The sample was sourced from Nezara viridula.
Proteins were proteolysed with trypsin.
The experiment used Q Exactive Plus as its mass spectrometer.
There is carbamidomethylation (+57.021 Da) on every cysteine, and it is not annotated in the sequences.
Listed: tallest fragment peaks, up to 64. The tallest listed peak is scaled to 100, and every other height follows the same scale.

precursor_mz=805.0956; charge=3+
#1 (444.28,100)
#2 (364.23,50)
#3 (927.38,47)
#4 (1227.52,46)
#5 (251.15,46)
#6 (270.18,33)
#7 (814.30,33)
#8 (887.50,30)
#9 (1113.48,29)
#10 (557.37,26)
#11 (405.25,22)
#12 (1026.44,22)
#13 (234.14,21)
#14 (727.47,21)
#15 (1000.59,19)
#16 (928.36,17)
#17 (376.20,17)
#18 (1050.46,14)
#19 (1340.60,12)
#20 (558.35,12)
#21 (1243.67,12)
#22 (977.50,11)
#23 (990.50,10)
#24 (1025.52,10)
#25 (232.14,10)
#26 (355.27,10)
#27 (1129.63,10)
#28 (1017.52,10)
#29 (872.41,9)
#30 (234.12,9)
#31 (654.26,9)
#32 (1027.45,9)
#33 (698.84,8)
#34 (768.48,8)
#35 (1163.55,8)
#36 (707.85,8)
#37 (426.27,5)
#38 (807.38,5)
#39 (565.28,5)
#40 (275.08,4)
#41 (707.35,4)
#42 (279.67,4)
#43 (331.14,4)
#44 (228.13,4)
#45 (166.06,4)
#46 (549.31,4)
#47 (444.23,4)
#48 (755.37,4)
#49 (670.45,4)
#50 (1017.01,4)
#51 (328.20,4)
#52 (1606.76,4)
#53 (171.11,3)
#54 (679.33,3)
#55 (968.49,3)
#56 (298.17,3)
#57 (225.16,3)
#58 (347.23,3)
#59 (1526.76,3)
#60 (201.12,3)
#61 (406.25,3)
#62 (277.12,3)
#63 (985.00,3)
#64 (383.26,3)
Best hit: IHIPPPLCNQNELCGILPLSK
Confidence: firm
Modified residues: only the fixed ones
Chemical formula: C107H177N29O30S2
Error: -0.3 ppm
Share of listed intensity explained: 58%
Cleavages seen: 15 of 20
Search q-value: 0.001
From protein: Thiamin pyrophosphokinase thiamin-binding domain-containing protein (NEZAVI_LOCUS10372, A0A9P0HGG9)
Position in protein: 247-267
Taxon: Nezara viridula
Precursor neutral mass: 2412.265 Da
Matched peaks: 171.11 -> internal-GI, 201.12 -> internal-LS, 234.14 -> y2, 251.15 -> b2, 270.18 -> y5-H2O++, 275.08 -> internal-CN, 279.67 -> b5++, 298.17 -> internal-PLS, 328.20 -> b6++, 331.14 -> internal-LCG, 347.23 -> y3, 364.23 -> b3, 405.25 -> internal-IPPP, 426.27 -> y4-H2O, 444.28 -> y4, 557.37 -> y5, 558.35 -> b5, 565.28 -> internal-PPPLC, 670.45 -> y6, 679.33 -> internal-PPPLCN, 698.84 -> b12-NH3++, 707.35 -> b12++, 727.47 -> y7, 755.37 -> b13-NH3++, 768.48 -> b7, 872.41 -> b15++, 887.50 -> y8, 968.49 -> y17-NH3++, 1000.59 -> y9, 1017.01 -> y18-NH3++, 1025.52 -> y18++, 1129.63 -> y10, 1243.67 -> y11, 1526.76 -> b13